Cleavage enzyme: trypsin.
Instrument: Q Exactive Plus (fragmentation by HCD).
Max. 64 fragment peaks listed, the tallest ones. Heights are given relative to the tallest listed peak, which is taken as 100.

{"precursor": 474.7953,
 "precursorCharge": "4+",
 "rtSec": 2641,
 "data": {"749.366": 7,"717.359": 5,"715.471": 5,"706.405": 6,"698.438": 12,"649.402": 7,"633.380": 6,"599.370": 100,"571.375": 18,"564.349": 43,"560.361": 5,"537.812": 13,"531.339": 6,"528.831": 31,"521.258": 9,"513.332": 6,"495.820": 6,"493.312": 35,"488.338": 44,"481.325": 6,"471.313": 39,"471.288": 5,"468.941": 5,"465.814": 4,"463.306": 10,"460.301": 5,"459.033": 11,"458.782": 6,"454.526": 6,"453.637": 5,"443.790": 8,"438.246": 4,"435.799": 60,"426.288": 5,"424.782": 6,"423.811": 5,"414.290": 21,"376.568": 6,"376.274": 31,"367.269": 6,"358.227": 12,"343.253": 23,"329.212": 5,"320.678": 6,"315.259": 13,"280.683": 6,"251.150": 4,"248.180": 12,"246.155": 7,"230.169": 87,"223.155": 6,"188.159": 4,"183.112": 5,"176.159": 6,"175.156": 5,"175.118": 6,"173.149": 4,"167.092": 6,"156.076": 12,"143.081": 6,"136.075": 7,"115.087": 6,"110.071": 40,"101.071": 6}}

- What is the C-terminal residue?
  H = histidine.

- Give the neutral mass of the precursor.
  Computed: 1895.152 Da. Method: (m/z − 1.00728) × 4.

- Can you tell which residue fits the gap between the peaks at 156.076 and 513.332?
  The gap equals 357.256 and corresponds to lysine (K) with a TMT 6/10/11-plex tag, which has a residue mass of 357.258.

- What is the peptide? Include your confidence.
  (tmt)-IAGQVAAAN(deam)K(tmt)K(tmt)H
Assignment confidence: near certain, 99%

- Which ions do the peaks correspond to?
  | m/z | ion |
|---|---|
| 101.071 | Q immonium |
| 110.071 | H immonium |
| 115.087 | internal-AA-CO |
| 143.081 | internal-AA |
| 156.076 | y1 |
| 230.169 | intact tag |
| 315.259 | a1 |
| 329.212 | y4+++ |
| 343.253 | b1 |
| 376.568 | y6+++ |
| 414.290 | b2 |
| 435.799 | y3++ |
| 471.313 | b3 |
| 493.312 | y4++ |
| 513.332 | y2 |
| 528.831 | y5++ |
| 564.349 | y6++ |
| 571.375 | a4 |
| 599.370 | b4 |
| 649.402 | y8++ |
| 698.438 | b5 |

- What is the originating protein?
  Small ribosomal subunit protein eS19 (Rps19, Q9CZX8), residues 134 to 145.

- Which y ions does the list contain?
  y1, y2, y3, y4, y5, y6 and y8.

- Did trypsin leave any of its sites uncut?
  2 missed, following K10 and K11.

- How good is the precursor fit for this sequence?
  The deviation from the calculated m/z of 474.7963 is -2.1 ppm.